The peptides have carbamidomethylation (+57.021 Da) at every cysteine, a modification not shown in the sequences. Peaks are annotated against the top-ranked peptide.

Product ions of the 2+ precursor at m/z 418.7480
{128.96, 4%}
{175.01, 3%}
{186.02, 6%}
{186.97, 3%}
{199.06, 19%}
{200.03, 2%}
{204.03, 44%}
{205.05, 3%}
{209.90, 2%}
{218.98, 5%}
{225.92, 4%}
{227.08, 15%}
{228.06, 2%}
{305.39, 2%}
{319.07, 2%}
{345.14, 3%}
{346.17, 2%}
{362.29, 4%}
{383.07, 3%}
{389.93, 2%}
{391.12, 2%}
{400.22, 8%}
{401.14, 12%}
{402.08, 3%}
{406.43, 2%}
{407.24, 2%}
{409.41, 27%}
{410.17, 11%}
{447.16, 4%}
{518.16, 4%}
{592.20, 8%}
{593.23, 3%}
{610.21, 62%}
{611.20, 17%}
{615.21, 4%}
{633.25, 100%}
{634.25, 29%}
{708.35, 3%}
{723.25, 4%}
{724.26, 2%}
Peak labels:
y2 204.03
y3 319.07
y4 447.16
y5 610.21
y6 723.25
b2 227.08
b4 518.16
b5 633.25
y1-H2O 128.96
y2-H2O 186.02
y5-H2O 592.20
b5-H2O 615.21
a2 199.06
parent-H2O^2 409.41
y5 isotope 611.20
b5 isotope 634.25
y6 isotope 724.26
Likeliest peptide: LLYKDGK (prob. 0.99)
Molecular formula: C39H65N9O11
Calculated mass: 835.4804 Da
Mass error: +1.3 ppm
Intensity explained: 81%
Cleavages seen: 5 of 6
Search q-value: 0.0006
Precursor neutral mass: 835.481 Da
Order taken from the database: G6-K7

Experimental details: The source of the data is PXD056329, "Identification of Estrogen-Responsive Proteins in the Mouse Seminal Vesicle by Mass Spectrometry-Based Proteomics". Sample origin: Mus musculus. The proteins had been digested by trypsin. Acquisition instrument: LTQ Orbitrap Velos. Low-resolution MS/MS; allow 0.5 m/z on fragment masses.